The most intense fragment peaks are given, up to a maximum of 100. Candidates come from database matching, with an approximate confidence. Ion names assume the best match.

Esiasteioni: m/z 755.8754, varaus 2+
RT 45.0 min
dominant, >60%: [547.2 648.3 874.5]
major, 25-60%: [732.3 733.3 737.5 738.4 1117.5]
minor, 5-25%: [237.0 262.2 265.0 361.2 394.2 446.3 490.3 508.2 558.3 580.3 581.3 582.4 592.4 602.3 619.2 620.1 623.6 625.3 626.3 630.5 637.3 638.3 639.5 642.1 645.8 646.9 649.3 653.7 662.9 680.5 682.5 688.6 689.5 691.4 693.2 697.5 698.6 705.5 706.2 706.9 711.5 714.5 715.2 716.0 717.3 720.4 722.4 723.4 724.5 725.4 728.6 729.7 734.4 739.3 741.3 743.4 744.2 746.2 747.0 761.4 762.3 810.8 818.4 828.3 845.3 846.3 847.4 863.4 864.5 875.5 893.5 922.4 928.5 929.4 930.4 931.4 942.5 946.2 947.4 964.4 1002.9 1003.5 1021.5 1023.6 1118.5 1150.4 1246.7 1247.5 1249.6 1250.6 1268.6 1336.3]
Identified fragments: [(262.2, "y2 +SR"), (361.2, "y3 +V"), (490.3, "y4 +E"), (547.2, "y5 +G"), (648.3, "y6 +T"), (761.4, "y7 +I"), (874.5, "y8 +I"), (1003.5, "y9 +E"), (1117.5, "y10 +N"), (1246.7, "y11 +E"), (705.5, "y12++ +Y"), (265.0, "b2 +TY"), (394.2, "b3 +E"), (508.2, "b4 +N"), (637.3, "b5 +E"), (863.4, "b7 +II"), (964.4, "b8 +T"), (1021.5, "b9 +G"), (1150.4, "b10 +E"), (1249.6, "b11 +V"), (743.4, "y7-H2O"), (619.2, "b5-H2O"), (620.1, "b5-NH3"), (732.3, "b6-H2O"), (733.3, "b6-NH3"), (845.3, "b7-H2O"), (846.3, "b7-NH3"), (638.3, "b5 isotope"), (649.3, "y6 isotope"), (734.4, "b6-NH3 isotope"), (744.2, "y7-H2O isotope"), (762.3, "y7 isotope"), (847.4, "b7-NH3 isotope"), (864.5, "b7 isotope"), (875.5, "y8 isotope"), (1118.5, "y10 isotope"), (1247.5, "y11 isotope"), (1250.6, "b11 isotope")]
First choice: TYENEIITGEVSR [99%]
Modified residues: none
Calculated monoisotopic mass: 1509.7311 Da
Precursor error: +3.4 ppm
Matched intensity: 52%
Cleavages seen: 11 of 12
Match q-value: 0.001
Observed mass: 1509.736 Da
Residues the ladder does not order: S12-R13

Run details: Protease: trypsin. Acquisition: CID on LTQ Orbitrap Velos. The fragment scans are low resolution (about ±0.5 m/z).